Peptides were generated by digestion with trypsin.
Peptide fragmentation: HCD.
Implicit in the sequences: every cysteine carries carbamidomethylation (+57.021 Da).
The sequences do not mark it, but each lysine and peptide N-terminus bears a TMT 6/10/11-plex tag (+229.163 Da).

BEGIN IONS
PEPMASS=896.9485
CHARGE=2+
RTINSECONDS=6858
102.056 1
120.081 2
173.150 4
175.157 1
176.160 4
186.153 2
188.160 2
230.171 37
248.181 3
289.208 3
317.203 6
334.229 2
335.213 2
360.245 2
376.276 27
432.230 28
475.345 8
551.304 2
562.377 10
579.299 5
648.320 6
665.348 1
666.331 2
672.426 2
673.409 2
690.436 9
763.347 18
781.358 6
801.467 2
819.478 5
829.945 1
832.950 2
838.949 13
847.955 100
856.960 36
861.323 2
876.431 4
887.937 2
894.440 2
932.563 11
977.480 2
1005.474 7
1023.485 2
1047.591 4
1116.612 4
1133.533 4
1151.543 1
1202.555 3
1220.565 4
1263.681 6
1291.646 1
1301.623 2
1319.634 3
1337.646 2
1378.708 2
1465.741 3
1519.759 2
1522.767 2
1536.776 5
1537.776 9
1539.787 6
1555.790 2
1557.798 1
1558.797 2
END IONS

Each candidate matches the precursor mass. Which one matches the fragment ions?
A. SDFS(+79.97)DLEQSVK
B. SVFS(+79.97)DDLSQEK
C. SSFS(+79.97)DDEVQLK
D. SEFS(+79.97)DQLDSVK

(A)
Matched b and y ions stand at 11 for A, 2 for B, 3 for C and 4 for D.

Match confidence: very high, 99%
Marked peaks: 102.056 is imm E, 120.081 is imm F, 230.171 is cleaved tag, 289.208 is a1, 317.203 is b1, 376.276 is y1, 432.230 is b2, 475.345 is y2, 551.304 is a3, 562.377 is y3, 579.299 is b3, 648.320 is b4-H3PO4, 672.426 is y4-H2O, 673.409 is y4-NH3, 690.436 is y4, 763.347 is b5-H3PO4, 801.467 is y5-H2O, 819.478 is y5, 847.955 is precursor-H3PO4++, 861.323 is b5, 876.431 is b6-H3PO4, 887.937 is precursor-H2O++, 932.563 is y6, 1005.474 is b7-H3PO4, 1047.591 is y7, 1116.612 is y8-H3PO4, 1133.533 is b8-H3PO4, 1220.565 is b9-H3PO4, 1263.681 is y9-H3PO4, 1319.634 is b10-H3PO4, 1378.708 is y10-H3PO4